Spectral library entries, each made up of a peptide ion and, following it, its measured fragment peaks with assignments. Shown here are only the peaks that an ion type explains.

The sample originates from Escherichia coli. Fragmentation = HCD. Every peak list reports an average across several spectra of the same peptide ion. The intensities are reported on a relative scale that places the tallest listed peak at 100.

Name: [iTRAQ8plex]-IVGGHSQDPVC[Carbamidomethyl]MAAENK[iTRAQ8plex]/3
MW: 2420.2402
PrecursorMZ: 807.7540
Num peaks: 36
110.072 46 immonium H
133.044 7 immonium C(cam)
157.098 6 int. VG
169.135 17 int. PV-CO
197.130 6 int. PV
213.088 3 int. DP
292.080 4 int. C[Carbamidomethyl]M
305.211 30 whole tag
357.161 13 int. PVC[Carbamidomethyl]
363.117 7 int. C[Carbamidomethyl]MA
384.738 15 b5++
390.302 8 a1
418.297 35 b1
419.249 9 b6-H2O++
428.255 12 b6++
451.318 36 y1
483.277 5 b7-H2O++
492.283 7 b7++
517.365 19 b2
540.793 20 b8-H2O++
549.798 100 b8++
565.363 18 y2
574.387 6 b3
598.324 16 b9++
631.407 15 b4
647.858 13 b10++
694.405 18 y3
727.872 11 b11++
740.471 6 a5
765.443 24 y4
768.470 9 b5
836.476 21 y5
967.520 12 y6
1098.588 27 b8
1127.547 16 y7
1323.670 8 y9
Estimated probability: 0.99

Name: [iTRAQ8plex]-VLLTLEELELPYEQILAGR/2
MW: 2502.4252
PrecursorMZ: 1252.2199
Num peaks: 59
136.077 2 immonium Y
158.094 2 y1-NH3
175.121 12 y1
215.117 2 y2-NH3
215.141 3 int. LT
232.143 6 y2
233.129 4 int. PY-CO
243.135 4 int. LE
259.094 4 int. EE
261.125 3 int. PY
303.181 6 y3
305.212 23 whole tag
372.181 2 int. LEE
376.287 16 a1
390.170 6 int. PYE
404.282 100 b1
416.267 7 y4
489.371 8 a2
517.367 50 b2
518.232 8 int. PYEQ
529.347 4 y5
602.460 5 a3
630.452 28 b3
631.317 6 int. PYEQI
657.413 10 y6
713.491 11 b4-H2O
731.502 12 b4
744.401 3 int. PYEQIL
786.454 2 y7
826.576 4 b5-H2O
844.589 7 b5
949.516 2 y8
973.635 7 b6
1029.548 3 y9-NH3
1046.573 24 y9
1102.674 9 b7
1159.658 14 y10
1215.758 4 b8
1216.778 3 b8 13C
1243.710 2 prec-NH3++
1288.712 6 y11
1289.706 7 y11 13C
1344.807 7 b9
1345.807 8 b9 13C
1401.790 7 y12
1402.792 9 y12 13C
1457.893 4 b10
1513.818 2 y13-NH3
1530.827 9 y13
1531.841 11 y13 13C
1642.836 2 y14-NH3
1659.882 8 y14
1660.881 14 y14 13C
1772.957 7 y15
1773.966 12 y15 13C
1874.019 12 y16
1875.009 21 y16 13C
2100.192 9 y18
2101.193 21 y18 13C
Estimated probability: 0.99